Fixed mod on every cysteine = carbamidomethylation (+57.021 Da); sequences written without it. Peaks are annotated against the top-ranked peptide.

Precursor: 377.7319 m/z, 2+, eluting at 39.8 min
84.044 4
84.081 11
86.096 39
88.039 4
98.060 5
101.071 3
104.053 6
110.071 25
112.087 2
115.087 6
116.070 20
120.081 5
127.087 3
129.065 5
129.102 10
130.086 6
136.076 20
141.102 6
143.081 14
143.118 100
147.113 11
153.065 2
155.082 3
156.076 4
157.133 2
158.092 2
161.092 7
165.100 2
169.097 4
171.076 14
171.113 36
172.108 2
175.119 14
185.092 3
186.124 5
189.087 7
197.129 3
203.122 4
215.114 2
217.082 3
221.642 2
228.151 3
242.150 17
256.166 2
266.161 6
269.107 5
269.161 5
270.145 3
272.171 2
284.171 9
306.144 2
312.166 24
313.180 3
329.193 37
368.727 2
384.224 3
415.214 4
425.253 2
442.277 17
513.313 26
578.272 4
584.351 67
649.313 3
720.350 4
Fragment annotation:
ion	m/z
immonium L/I	86.096
immonium R-17	112.087
int AA-28	115.087
int PG-28	127.087
int AA	143.081
a2	143.118
int PG	155.082
y1-17	158.092
b2	171.113
y1	175.119
y2-17	215.114
y4^2+	221.642
b3	242.150
int IAA	256.166
y3-17	312.166
y3	329.193
precursor-18^2+	368.727
y4-17	425.253
y4	442.277
y5	513.313
y6	584.351
Candidate sequences:
* GIAALPGR, 0.99
Modifications: none
Formula: C33H59N11O9
Theoretical neutral mass: 753.4497 Da
Precursor mass error: -0.6 ppm
Intensity explained: 62%
Bond coverage: 5 of 7
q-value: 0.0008
Precursor neutral mass: 753.449 Da
Residues the ladder does not order: G1-I2, P6-G7

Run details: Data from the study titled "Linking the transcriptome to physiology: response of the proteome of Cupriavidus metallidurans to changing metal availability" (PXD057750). This sample is of Cupriavidus metallidurans CH34 origin. Conditions of this sample: medium: Tris-buffered mineral salt medium with sodium gluconate. Protein cleavage by trypsin. Mass spectrometer: Orbitrap Exploris 480. Fragmentation method: HCD.